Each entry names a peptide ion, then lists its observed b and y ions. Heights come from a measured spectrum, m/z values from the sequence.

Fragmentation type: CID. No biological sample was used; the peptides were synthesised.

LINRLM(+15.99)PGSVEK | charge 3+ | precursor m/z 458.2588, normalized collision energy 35
147.113,3 (y1)
188.116,1 (y3^2)
227.175,14 (b2)
249.163,4 (b4^2)
260.142,3 (y5^2)
276.155,2 (y2)
305.705,1 (b5^2)
308.669,13 (y6^2)
341.218,3 (b3)
375.224,3 (y3)
379.223,24 (b6^2)
382.186,3 (y7^2)
462.256,1 (y4)
497.319,2 (b4)
499.776,3 (b9^2)
516.779,3 (y9^2)
519.277,4 (y5)
573.800,100 (y10^2)
610.404,2 (b5)
613.832,6 (b11^2)
616.330,38 (y6)
630.342,21 (y11^2)
757.439,5 (b6)
763.365,1 (y7)
876.450,1 (y8)
911.513,1 (b8)

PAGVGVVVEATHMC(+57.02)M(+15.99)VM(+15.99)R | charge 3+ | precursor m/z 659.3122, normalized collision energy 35
211.115,2 (y3^2)
226.119,9 (b3)
322.154,3 (y2)
325.187,10 (b4)
382.208,7 (b5)
421.223,5 (y3)
430.168,4 (y6^2)
481.277,12 (b6)
549.222,7 (y8^2)
559.304,11 (b12^2)
568.258,9 (y4)
580.345,16 (b7)
649.261,7 (y10^2)
679.414,7 (b8)
698.796,14 (y11^2)
728.289,5 (y5)
748.330,41 (y12^2)
778.357,4 (b15^2)
797.864,8 (y13^2)
808.456,7 (b9)
826.375,100 (y14^2)
859.329,33 (y6)
875.909,16 (y15^2)
879.493,3 (b10)
904.420,88 (y16^2)
939.938,36 (y17^2)
980.541,2 (b11)
996.388,3 (y7)
1097.436,5 (y8)
1117.600,1 (b12)
1168.473,1 (y9)
1297.516,1 (y10)
1495.652,1 (y12)
1555.707,1 (b15)

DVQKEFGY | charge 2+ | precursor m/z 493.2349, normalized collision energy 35
182.081,13 (y1)
215.103,31 (b2)
236.132,1 (b4^2)
239.103,18 (y2)
343.161,15 (b3)
374.187,1 (b6^2)
386.171,48 (y3)
386.187,48 (y6^2)
402.698,2 (b7^2)
435.721,5 (y7^2)
471.256,3 (b4)
515.214,3 (y4)
600.299,10 (b5)
643.309,45 (y5)
747.367,31 (b6)
771.367,100 (y6)
804.389,21 (b7)
870.436,1 (y7)